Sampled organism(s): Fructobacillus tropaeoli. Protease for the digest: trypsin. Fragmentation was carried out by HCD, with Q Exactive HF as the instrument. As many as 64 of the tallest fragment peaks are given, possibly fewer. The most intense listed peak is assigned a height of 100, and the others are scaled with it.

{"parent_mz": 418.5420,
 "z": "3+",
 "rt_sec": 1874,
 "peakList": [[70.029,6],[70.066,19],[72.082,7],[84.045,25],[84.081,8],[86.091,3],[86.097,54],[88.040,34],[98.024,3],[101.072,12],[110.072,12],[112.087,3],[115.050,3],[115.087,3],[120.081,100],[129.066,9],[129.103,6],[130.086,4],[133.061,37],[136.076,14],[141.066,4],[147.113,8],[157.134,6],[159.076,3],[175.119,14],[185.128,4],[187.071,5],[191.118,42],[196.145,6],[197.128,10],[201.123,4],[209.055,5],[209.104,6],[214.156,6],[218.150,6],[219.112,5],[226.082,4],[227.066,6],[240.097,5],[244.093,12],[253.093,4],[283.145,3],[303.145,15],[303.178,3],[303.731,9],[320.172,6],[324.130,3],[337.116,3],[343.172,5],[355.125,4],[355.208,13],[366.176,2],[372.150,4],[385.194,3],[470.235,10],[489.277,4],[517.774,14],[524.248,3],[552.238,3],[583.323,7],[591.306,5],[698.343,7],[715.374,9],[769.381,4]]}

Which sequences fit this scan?
DQQLADLDHAK (prob. 0.99)

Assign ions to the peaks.
84.045 Q-NH3 immonium, 84.081 K-NH3 immonium, 86.097 L/I immonium, 88.040 a1, 101.072 Q immonium, 110.072 H immonium, 129.103 y1-H2O, 130.086 y1-NH3, 147.113 y1, 201.123 y2-NH3, 218.150 y2, 226.082 b2-H2O, 227.066 b2-NH3, 244.093 b2, 324.130 internal-DHA, 355.125 b3-NH3, 355.208 y3, 366.176 internal-LDH, 372.150 b3, 385.194 y7 2+, 470.235 y4, 583.323 y5, 698.343 y6, 769.381 y7

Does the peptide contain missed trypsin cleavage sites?
No missed cleavages.

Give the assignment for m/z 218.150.
mz=218.150; ion=y2; description=the last 2 residues (AK), charge 1+